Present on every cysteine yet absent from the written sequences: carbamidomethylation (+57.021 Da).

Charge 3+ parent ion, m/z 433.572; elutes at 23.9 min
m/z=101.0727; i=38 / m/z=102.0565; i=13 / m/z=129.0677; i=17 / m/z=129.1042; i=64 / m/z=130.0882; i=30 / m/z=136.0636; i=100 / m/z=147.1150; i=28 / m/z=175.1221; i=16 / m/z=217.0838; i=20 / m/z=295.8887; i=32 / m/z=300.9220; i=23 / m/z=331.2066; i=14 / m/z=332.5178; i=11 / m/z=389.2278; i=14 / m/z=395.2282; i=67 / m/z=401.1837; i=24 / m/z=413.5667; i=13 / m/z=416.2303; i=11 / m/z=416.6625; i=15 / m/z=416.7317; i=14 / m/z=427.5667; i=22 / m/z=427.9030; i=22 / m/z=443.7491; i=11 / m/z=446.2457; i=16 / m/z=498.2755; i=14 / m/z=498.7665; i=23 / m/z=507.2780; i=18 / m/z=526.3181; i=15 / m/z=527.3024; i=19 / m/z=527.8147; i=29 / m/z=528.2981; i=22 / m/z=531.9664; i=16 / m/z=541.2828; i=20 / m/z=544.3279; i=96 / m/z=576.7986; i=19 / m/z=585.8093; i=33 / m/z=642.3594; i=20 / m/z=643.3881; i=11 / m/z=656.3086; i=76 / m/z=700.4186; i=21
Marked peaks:
102.0565 immonium E
129.1042 y1-H2O
130.0882 y1-NH3
147.1150 y1
217.0838 a2
395.2282 y11+++
401.1837 b3
427.5667 prec-H2O+++
427.9030 prec-H2O+++ 13C
526.3181 y5-H2O
527.3024 y5-NH3
527.8147 y10++
544.3279 y5
576.7986 b11++
656.3086 b6
700.4186 y7
Proposed peptides:
  DERPTGVGRPSK [99%]
Molecular formula: C53H91N19O19; Order taken from the database: P4-T5, G8-S11

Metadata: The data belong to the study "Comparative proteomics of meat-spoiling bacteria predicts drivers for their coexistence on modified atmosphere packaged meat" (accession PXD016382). Conditions of this sample: material: bacterial cells; medium: meat simulation medium; time: exponential growth phase. enzyme=trypsin. The mass spectrometer used was Q Exactive HF-X, with HCD as the fragmentation method.